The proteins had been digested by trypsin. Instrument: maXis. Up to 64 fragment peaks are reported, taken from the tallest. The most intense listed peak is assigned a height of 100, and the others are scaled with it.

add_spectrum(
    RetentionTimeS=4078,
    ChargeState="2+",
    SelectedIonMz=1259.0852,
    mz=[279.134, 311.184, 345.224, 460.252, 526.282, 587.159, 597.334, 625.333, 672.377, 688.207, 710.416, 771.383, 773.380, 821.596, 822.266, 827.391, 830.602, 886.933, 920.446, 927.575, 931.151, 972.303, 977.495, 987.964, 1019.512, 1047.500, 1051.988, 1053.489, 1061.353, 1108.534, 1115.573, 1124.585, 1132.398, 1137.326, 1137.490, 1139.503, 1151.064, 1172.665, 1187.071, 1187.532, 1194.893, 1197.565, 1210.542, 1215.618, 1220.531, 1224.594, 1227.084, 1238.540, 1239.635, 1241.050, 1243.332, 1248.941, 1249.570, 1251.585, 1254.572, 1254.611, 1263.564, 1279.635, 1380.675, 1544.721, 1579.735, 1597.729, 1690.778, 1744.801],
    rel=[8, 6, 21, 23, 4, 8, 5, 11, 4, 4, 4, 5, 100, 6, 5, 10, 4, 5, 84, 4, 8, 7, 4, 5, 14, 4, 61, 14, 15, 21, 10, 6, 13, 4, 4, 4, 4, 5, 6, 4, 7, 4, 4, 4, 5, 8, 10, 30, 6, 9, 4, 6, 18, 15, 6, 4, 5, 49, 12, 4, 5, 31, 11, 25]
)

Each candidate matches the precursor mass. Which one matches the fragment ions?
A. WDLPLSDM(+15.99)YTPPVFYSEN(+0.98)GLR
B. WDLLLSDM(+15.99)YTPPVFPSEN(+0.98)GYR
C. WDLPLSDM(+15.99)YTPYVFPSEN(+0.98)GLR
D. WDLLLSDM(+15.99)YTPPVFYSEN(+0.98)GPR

It's C: WDLPLSDM(+15.99)YTPYVFPSEN(+0.98)GLR.

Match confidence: high
Fragment matches: y3 (345.224) | y4 (460.252) | y7 (773.380) | y8 (920.446) | y9 (1019.512) | y11 (1279.635) | y12 (1380.675) | y14 (1690.778) | y18²⁺ (1051.988) | y19²⁺ (1108.534) | b5 (625.333) | b7 (827.391) | b9 (1137.490) | b10 (1238.540) | b13 (1597.729) | b14 (1744.801) | b10-H2O (1220.531) | a10 (1210.542) | precursor-CH4SO²⁺ (1227.084)